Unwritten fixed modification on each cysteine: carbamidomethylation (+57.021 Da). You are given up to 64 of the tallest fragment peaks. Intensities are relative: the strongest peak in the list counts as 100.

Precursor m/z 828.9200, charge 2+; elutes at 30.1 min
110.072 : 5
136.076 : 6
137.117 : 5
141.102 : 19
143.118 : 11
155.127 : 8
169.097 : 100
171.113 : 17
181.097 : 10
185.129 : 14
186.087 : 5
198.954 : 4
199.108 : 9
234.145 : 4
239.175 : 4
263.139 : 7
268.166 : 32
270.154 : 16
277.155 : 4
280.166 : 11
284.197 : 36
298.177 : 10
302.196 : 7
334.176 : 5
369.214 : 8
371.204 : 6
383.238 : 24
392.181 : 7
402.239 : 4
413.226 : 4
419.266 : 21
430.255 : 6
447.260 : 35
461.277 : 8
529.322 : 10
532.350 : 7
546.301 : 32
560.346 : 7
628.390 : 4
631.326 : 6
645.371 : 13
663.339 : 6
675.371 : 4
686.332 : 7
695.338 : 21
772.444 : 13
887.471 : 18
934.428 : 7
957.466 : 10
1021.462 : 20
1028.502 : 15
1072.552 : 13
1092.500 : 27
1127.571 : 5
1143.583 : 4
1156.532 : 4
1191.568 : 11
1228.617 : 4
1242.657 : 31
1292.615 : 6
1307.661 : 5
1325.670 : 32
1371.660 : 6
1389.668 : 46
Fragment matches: 234.145 y2, 371.204 y3, 631.326 y5, 934.428 y8, 1021.462 y9, 1092.500 y10, 1191.568 y11, 1292.615 y12, 1389.668 y13, 695.338 y13++, 169.097 b2, 268.166 b3, 957.466 y9-CH4SO, 1028.502 y10-CH4SO, 1127.571 y11-CH4SO, 1228.617 y12-CH4SO, 1325.670 y13-CH4SO, 1371.660 y13-H2O, 663.339 y13-CH4SO++, 686.332 y13-H2O++, 141.102 a2, 280.166 internal-VPT-H2O, 298.177 internal-VPT, 369.214 internal-AVPT, 110.072 H immonium
Putative IDs:
- PAVPTVASSTDM[+15.9949]LHSK (99%)
PTMs: oxidation on M12
Molecular formula: C70H117N19O25S
Monoisotopic mass: 1655.8189 Da
Precursor mass error: +4.0 ppm
Share of listed intensity explained: 49%
Source protein: Cytoskeleton-associated protein 5 (CKAP5, Q14008)
Protein positions: 1966-1981
Protein's organism: Homo sapiens
Measured neutral mass: 1655.825 Da

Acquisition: The sample originates from Homo sapiens. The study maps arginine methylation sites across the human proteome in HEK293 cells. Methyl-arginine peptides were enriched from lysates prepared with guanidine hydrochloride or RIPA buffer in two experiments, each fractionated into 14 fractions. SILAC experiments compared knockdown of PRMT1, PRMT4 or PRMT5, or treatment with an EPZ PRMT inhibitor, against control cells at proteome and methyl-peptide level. Recorded for this sample: strain: HEK293; material: cells; extract: total proteome; method: SILAC labelling; fraction: 11. Proteins were cut into peptides with trypsin. Acquired with HCD fragmentation.